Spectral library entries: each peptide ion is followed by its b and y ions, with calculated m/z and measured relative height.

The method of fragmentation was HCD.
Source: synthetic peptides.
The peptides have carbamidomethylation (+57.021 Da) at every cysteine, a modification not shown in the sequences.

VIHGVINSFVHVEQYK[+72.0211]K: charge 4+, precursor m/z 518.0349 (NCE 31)
147.11|825 y1 / 175.61|21 b3++ / 213.16|99 b2 / 255.65|8 y3++ / 347.23|515 y2 /
350.22|256 b3 / 367.22|23 b7++ / 384.20|106 y5++ / 407.24|526 b4 / 417.22|61 y9+++ /
484.25|60 y11+++ / 502.26|657 y7++ / 506.31|1000 b5 / 510.29|576 y3 / 551.80|253 y8++ /
602.34|18 b11++ / 619.39|141 b6 / 625.33|100 y9++ / 638.35|108 y4 / 668.85|421 y10++ /
725.87|389 y11++ / 733.44|120 b7 / 767.39|447 y5 / 820.47|66 b8 / 866.46|323 y6 /
1003.52|319 y7 / 1102.59|14 y8

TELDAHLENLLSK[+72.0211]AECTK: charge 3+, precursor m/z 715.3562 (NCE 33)
147.11|339 y1 / 231.10|770 b2 / 248.16|180 y2 / 344.18|83 b3 / 390.70|66 b7++ /
512.24|197 b9++ / 667.30|227 b6 / 780.39|168 b7 / 909.43|238 b8 / 1023.47|1000 b9 /
1136.56|753 b10 / 1249.64|172 b11 / 1336.67|107 b12

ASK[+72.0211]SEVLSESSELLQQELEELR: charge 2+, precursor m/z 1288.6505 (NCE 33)
175.12|260 y1 / 288.20|426 y2 / 359.19|193 b3 / 417.25|289 y3 / 546.29|381 y4 /
575.27|169 b5 / 659.37|292 y5 / 674.34|151 b6 / 787.41|151 y13++ / 787.42|151 b7 /
788.41|274 y6 / 916.47|439 y7 / 1044.53|569 y8 / 1157.62|549 y9 / 1270.70|477 y10 /
1399.74|281 y11 / 1486.77|347 y12 / 1573.81|660 y13 / 1702.85|281 y14 / 1789.88|1000 y15 /
1902.97|481 y16

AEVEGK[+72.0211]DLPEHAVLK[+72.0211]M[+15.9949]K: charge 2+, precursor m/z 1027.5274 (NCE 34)
147.11|460 y1 / 201.09|1000 b2 / 294.15|320 y2 / 300.16|396 b3 / 429.20|189 b4 /
486.22|163 b5 / 494.26|185 y3 / 607.35|195 y4 / 801.36|214 b7 / 1140.61|596 y9 /
1348.64|175 b12 / 1560.79|314 b14

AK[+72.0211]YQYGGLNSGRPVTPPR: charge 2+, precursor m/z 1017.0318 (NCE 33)
175.12|279 y1 / 272.16|910 b2 / 369.22|669 y3 / 435.22|363 b3 / 470.27|174 y4 /
563.28|127 b4 / 569.34|47 y5 / 654.36|84 y13++ / 666.39|703 y6 / 726.35|55 b5 /
735.89|90 y14++ / 799.92|52 y15++ / 881.45|145 b16++ / 881.46|145 y16++ / 953.47|1000 b8 /
966.55|52 y9 / 981.51|48 y17++ / 1307.72|67 y13 / 1367.67|286 b12 / 1470.78|48 y14 /
1563.79|57 b14 / 1664.84|137 b15

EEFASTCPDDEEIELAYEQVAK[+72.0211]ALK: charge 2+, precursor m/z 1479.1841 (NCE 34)
147.11|199 y1 / 259.09|973 b2 / 260.20|224 y2 / 331.23|501 y3 / 406.16|578 b3 /
477.20|355 b4 / 531.35|690 y4 / 564.23|94 b5 / 602.39|1000 y5 / 665.28|49 b6 /
701.46|416 y6 / 829.51|394 y7 / 958.56|513 y8 / 1121.62|716 y9 / 1192.66|806 y10 /
1305.74|457 y11 / 1434.78|392 y12 / 1547.87|188 y13 / 1676.91|100 y14 / 1805.95|50 y15

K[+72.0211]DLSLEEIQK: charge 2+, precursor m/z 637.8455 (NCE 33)
147.11|638 y1 / 275.17|224 y2 / 316.15|1000 b2 / 388.26|231 y3 / 429.23|475 b3 /
516.27|58 b4 / 517.30|212 y4 / 646.34|283 y5 / 759.42|337 y6 / 846.46|768 y7 /
887.44|83 b7 / 959.54|537 y8 / 1074.57|475 y9

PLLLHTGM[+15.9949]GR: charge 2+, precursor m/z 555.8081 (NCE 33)
175.12|304 y1 / 211.14|1000 b2 / 232.14|28 y2 / 324.23|768 b3 / 337.66|203 y6++ /
394.20|121 y7++ / 436.20|125 y4 / 437.31|93 b4 / 450.74|193 y8++ / 507.28|174 y9++ /
537.24|372 y5 / 574.37|92 b5 / 674.30|693 y6 / 787.39|405 y7 / 900.47|269 y8 /
1013.56|46 y9

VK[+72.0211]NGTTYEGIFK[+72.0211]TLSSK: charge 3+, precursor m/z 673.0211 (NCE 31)
147.11|844 y1 / 161.09|10 y3++ / 234.14|257 y2 / 286.66|23 b5++ / 300.19|783 b2 /
321.18|562 y3 / 368.22|20 y6++ / 414.23|213 b3 / 434.26|222 y4 / 441.75|224 y7++ /
483.23|84 b8++ / 498.29|64 y8++ / 511.74|13 b9++ / 535.31|491 y5 / 591.32|32 y10++ /
723.38|10 y12++ / 735.42|438 y6 / 792.40|88 b13++ / 802.41|48 y14++ / 836.41|98 b7 /
859.44|26 y15++ / 882.49|1000 y7 / 995.58|86 y8 / 1022.48|207 b9 / 1052.60|275 y9 /
1135.56|41 b10 / 1181.64|157 y10 / 1344.70|18 y11

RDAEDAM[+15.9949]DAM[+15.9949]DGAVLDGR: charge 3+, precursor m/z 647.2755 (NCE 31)
174.09|8 y3++ / 175.12|298 y1 / 232.14|1000 y2 / 280.16|44 y5++ / 329.64|161 b6++ /
343.17|202 b3 / 347.17|470 y3 / 403.16|725 b7++ / 460.25|749 y4 / 460.67|587 b8++ /
472.22|373 b4 / 475.22|94 y9++ / 496.19|221 b9++ / 510.74|37 y10++ / 559.32|572 y5 /
568.26|8 y11++ / 569.71|101 b10++ / 587.24|507 b5 / 630.36|322 y6 / 641.77|58 y12++ /
655.73|70 b12++ / 658.28|827 b6 / 687.38|687 y7 / 691.25|15 b13++ / 740.79|20 b14++ /
802.41|904 y8 / 805.31|280 b7 / 920.34|549 b8 / 949.44|428 y9 / 991.38|336 b9 /
1020.48|19 y10 / 1135.50|31 y11 / 1381.50|33 b13